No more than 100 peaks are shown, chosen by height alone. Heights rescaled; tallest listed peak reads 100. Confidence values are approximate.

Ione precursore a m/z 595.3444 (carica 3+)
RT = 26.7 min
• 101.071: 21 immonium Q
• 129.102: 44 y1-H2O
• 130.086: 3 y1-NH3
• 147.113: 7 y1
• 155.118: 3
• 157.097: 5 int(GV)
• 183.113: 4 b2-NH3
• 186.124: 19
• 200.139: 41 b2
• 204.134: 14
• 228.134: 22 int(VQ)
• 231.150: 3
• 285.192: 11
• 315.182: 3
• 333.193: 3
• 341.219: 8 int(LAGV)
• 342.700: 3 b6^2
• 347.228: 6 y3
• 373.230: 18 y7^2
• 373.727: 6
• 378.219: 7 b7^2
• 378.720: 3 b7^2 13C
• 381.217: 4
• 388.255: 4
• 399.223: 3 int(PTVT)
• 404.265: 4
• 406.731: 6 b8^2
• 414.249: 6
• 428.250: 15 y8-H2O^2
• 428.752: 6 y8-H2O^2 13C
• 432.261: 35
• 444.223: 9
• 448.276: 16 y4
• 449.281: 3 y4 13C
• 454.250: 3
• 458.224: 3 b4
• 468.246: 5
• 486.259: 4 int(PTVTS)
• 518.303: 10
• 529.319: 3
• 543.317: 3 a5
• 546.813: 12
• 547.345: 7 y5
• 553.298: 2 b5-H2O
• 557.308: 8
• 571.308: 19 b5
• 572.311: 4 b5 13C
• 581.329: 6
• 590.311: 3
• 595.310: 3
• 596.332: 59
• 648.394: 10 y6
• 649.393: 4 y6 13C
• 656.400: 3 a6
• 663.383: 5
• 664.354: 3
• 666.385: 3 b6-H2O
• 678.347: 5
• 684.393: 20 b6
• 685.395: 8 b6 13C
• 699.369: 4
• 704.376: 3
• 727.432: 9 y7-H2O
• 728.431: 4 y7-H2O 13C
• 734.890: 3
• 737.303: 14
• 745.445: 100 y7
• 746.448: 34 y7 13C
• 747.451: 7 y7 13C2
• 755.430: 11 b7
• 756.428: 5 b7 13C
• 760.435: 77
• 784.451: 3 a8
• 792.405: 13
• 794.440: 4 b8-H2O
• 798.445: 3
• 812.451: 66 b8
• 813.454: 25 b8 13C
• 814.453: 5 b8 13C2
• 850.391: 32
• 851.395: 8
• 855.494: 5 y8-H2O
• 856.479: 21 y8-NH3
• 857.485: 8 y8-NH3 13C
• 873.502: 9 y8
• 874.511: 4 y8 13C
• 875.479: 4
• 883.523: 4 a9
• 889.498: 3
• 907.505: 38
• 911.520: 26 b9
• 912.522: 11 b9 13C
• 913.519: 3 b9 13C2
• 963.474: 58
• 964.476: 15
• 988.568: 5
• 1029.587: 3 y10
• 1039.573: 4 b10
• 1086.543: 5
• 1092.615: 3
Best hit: KAEEILAGVQPTVTSIK
Chance of being right: 99%
Elemental formula: C79H138N20O26 | Precursor mass error: +1.3 ppm | Explained intensity: 57% | Bond coverage: 13 of 16 | Protein's organism: Akkermansia muciniphila | Residues the ladder does not order: K1-A2, S15-I16

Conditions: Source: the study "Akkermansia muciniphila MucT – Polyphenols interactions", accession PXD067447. This one is from Akkermansia muciniphila ATCC BAA-835. Conditions of this sample: strain: MucT (ATCC BAA-835); material: cells; medium: basal medium; treatment: vehicle control; time: 12 h. Proteins were cut into peptides with trypsin. The measurements used Orbitrap Exploris 480 as the mass spectrometer and HCD for fragmentation.